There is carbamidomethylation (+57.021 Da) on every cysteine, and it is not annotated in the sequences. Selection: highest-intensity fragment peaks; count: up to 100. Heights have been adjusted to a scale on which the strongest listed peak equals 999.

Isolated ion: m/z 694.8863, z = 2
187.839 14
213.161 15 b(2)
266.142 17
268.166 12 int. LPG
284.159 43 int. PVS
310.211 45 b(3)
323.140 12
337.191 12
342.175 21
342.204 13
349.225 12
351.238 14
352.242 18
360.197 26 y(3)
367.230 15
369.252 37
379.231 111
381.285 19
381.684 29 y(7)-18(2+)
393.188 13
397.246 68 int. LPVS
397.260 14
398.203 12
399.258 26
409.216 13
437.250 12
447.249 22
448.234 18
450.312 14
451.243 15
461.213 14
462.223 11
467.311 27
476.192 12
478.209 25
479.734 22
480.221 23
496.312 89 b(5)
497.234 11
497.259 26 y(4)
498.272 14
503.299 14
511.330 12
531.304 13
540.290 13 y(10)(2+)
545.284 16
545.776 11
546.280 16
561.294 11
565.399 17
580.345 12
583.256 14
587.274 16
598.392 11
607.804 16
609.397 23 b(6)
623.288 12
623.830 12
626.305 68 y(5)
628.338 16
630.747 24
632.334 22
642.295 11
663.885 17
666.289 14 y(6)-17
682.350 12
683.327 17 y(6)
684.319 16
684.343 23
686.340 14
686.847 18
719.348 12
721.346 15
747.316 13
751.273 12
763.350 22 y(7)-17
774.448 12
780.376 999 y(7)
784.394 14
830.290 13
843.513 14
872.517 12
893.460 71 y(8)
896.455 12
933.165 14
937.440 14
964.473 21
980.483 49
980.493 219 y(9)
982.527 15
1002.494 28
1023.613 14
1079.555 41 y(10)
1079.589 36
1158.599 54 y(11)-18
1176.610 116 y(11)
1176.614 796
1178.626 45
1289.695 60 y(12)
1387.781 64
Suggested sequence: VLPVSLPGEHGQR (0.99)
Mods: none | Elemental formula: C61H101N19O18 | Error: +0.6 ppm | Explained intensity: 48% | Bond coverage: 10 of 12 | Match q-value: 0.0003 | Protein: Fibronectin (Fn1, P11276) | Position in protein: 940-952 | Precursor neutral mass: 1387.758 Da | Cleavage: one end was not made by the enzyme

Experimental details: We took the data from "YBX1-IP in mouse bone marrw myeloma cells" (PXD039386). The sample derives from Mus musculus. The sample: material: bone marrow myeloma cells; treatment: immunoprecipitation with anti-YBX1 antibody; extract: YBX1 immunoprecipitate, in-gel trypsin digest. Peptides were produced with trypsin as the protease. Instrument: Q Exactive HF, CID.